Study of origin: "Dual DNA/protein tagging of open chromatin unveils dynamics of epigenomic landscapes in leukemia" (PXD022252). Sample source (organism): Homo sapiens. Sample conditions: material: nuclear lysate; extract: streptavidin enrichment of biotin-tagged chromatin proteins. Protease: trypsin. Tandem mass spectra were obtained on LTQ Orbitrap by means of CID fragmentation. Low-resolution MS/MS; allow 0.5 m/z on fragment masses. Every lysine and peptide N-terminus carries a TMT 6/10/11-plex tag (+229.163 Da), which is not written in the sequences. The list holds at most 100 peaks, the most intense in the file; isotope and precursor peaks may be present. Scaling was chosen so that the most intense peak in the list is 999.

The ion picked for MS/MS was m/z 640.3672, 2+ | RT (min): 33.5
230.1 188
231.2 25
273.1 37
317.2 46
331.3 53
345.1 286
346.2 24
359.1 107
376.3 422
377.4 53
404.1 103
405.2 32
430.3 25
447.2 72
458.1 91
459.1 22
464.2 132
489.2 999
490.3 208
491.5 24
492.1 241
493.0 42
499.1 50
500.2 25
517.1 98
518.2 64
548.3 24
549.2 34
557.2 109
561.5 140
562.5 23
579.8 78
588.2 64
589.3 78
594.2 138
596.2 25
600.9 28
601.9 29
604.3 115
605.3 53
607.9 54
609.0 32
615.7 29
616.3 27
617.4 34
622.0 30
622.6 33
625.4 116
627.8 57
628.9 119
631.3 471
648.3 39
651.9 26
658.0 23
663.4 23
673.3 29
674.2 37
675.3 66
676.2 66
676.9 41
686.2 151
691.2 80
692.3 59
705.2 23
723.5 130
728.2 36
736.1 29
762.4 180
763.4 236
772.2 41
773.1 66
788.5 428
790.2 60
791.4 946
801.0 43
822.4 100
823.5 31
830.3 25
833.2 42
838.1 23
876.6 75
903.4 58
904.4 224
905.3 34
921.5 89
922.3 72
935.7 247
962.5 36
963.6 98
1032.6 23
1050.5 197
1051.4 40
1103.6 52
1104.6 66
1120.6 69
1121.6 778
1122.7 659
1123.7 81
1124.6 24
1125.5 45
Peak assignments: a1+ = 317.2; b1+ = 345.1; y1+ = 376.3; y1+ 13C = 377.4; a2+ = 464.2; y2+ = 489.2; y2+ 13C = 490.3; b2+ = 492.1; b2+ 13C = 493.0; b3+ = 589.3; y3+ = 604.3; y3+ 13C = 605.3; precursor-H2O++ = 631.3; y4-H2O+ = 673.3; b4+ = 676.2; y4+ = 691.2; y5+ = 788.5; b5+ = 791.4; b6+ = 904.4; b6+ 13C = 905.3; y6+ = 935.7
Proposed peptide: DFPSDLK, 99%
Formula: C53[13C]8H96N10[15N]2O17; Calculated monoisotopic mass: 1278.7225 Da; Backbone bonds with an ion: 6 of 6; From protein: DNA repair protein complementing XP-C cells (XPC, Q01831); Protein positions: 101-107; Taxon: Homo sapiens; Order not shown by the fragments: none